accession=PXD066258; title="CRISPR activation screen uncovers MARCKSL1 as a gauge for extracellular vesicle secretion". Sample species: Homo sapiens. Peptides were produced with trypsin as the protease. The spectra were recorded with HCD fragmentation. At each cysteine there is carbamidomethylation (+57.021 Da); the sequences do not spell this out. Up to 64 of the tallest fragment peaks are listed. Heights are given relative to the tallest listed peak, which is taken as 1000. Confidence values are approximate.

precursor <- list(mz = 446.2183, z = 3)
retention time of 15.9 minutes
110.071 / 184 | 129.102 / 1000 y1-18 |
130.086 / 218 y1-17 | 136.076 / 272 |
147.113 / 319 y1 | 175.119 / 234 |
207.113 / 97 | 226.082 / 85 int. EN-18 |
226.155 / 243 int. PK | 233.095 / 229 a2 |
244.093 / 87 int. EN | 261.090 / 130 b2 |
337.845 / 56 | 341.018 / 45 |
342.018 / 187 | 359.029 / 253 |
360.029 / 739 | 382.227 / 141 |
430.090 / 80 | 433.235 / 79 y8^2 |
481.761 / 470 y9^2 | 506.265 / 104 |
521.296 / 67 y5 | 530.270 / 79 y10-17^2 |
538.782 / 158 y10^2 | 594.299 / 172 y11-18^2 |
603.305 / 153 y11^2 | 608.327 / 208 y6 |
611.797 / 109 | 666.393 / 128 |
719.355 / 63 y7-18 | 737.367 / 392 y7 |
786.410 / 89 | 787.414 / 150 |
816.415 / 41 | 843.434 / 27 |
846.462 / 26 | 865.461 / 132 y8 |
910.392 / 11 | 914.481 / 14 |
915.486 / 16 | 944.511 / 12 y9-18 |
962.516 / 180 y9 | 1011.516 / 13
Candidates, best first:
* MENPKESSSSLK [confident]
Chemical formula: C54H93N15O22S
Precursor error: -0.7 ppm
Bonds covered: 8 of 11
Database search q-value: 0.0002
Species: Homo sapiens
Precursor neutral mass: 1335.633 Da
Stretches of unproven order: S8-L11